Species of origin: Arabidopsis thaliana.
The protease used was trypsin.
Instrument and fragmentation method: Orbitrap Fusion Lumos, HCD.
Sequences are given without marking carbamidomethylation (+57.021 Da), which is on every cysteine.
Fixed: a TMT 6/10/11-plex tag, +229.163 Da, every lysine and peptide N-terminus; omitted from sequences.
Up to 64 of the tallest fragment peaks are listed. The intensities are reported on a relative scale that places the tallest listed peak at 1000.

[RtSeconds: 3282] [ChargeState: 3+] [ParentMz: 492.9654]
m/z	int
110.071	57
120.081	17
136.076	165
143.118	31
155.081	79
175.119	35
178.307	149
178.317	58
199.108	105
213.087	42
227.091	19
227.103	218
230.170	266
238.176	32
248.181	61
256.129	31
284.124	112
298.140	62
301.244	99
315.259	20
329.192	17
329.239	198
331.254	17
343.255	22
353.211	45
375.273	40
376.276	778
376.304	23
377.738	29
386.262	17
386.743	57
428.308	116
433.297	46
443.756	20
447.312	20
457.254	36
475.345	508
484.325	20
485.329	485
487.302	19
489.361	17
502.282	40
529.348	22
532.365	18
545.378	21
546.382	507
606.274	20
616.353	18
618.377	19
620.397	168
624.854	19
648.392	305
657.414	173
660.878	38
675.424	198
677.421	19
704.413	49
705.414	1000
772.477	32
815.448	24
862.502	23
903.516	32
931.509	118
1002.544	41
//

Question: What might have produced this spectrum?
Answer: VVGYGPEAVK
Reliability: 99%

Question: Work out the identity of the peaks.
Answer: b5 (705.414), y1 (376.276), y2 (475.345), y3 (546.382), b3 (485.329), b4 (648.392), intact tag (230.170), internal-PE (227.103), y4 (675.424), b1 (329.239), y4-H2O (657.414), a4 (620.397), imm(Y) (136.076), b7 (931.509), b2 (428.308), internal-GPE (284.124), internal-PE-CO (199.108), a1 (301.244), internal-GP (155.081), internal-PEA (298.140), y5(2+) (386.743), b8 (1002.544), y2(2+) (238.176), y5 (772.477), a7 (903.516), y5-H2O(2+) (377.738), a5 (677.421)

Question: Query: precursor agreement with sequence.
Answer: From the calculated m/z, 492.9657, an error of -0.7 ppm follows.

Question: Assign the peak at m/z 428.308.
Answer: At m/z 428.308 the ion is b2, which denotes the first 2 residues (VV), charge 1+.